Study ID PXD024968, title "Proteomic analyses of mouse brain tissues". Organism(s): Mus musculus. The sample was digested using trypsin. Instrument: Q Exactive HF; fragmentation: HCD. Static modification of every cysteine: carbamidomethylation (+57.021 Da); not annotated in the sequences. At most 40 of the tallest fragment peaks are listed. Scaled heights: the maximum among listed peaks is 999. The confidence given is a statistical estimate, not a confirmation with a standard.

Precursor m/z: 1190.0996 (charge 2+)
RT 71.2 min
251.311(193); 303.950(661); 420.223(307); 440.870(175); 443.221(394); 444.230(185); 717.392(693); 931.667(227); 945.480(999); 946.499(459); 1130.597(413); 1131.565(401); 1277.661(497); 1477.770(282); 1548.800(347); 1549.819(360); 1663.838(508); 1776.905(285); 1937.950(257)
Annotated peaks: 420.223 y(3)+ | 443.221 b(5)+ | 717.392 y(6)+ | 945.480 y(8)+ | 1130.597 y(10)+ | 1277.661 y(11)+ | 1477.770 y(13)+ | 1548.800 y(14)+ | 1663.838 y(15)+ | 1776.905 y(16)+
Suggested sequence: AGTNVCLDATVFGKPMPTVSWK
Confidence: 90%
Alternatives: none found
Modifications: only the fixed ones
Molecular formula: C106H167N27O31S2
Error: +3.5 ppm
Explained intensity: 62%
Bonds covered: 10 of 21
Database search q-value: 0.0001
Source protein: Titin (Ttn, A2ASS6)
Observed mass: 2378.185 Da